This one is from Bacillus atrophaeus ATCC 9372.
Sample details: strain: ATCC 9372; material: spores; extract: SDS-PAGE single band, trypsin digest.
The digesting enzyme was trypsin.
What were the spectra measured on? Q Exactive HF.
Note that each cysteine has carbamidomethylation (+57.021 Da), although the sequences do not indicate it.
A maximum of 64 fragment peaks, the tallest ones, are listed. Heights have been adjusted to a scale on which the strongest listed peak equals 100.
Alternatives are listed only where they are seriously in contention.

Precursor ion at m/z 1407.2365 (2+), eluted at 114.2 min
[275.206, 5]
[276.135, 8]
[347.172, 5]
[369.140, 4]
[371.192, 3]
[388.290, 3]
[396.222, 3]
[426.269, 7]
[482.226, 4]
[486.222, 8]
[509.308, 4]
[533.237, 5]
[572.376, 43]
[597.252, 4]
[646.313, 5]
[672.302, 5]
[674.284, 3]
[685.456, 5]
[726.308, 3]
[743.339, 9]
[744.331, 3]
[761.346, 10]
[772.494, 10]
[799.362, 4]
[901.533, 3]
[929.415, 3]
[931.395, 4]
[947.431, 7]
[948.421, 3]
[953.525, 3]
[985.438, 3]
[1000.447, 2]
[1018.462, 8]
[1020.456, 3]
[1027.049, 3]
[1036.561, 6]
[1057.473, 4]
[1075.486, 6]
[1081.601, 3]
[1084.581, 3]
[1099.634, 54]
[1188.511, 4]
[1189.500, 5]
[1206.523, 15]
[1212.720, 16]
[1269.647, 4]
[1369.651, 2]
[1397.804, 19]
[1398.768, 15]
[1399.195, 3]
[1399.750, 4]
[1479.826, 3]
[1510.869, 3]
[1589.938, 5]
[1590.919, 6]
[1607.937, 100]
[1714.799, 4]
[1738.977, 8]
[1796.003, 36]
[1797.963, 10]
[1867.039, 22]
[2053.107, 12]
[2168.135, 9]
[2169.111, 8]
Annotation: {"y(2)": 275.206, "y(3)": 388.290, "y(5)": 572.376, "y(6)": 685.456, "y(7)": 772.494, "y(8)": 901.533, "y(10)": 1099.634, "y(11)": 1212.720, "y(13)": 1397.804, "y(14)": 1510.869, "y(15)": 1607.937, "y(16)": 1738.977, "y(17)": 1796.003, "y(18)": 1867.039, "y(19)": 2053.107, "y(19)(2+)": 1027.049, "y(20)": 2168.135, "y(20)(2+)": 1084.581, "y(24)(2+)": 1269.647, "b(2)": 276.135, "b(3)": 347.172, "b(5)": 533.237, "b(6)": 646.313, "b(7)": 761.346, "b(8)": 947.431, "b(9)": 1018.462, "b(10)": 1075.486, "b(11)": 1206.523, "b(16)": 1714.799, "y(15)-18": 1589.938, "y(15)-17": 1590.919, "b(7)-18": 743.339, "b(7)-17": 744.331, "b(8)-18": 929.415, "b(9)-18": 1000.447, "b(10)-18": 1057.473, "b(11)-18": 1188.511, "b(11)-17": 1189.500, "int. AGEL": 371.192, "int. PLGQ": 396.222, "int. PSLK": 426.269, "int. PLGQL": 509.308}
Interpretation: FQAGELDWAGMPLGQLPTESLPSLKK
Match probability: 0.99
Elemental formula: C128H201N31O38S | Monoisotopic mass: 2812.4470 Da | Mass error: +4.1 ppm | Residues the ladder does not order: F1-Q2, G4-E5, G14-Q15, P17-T18, P22-S23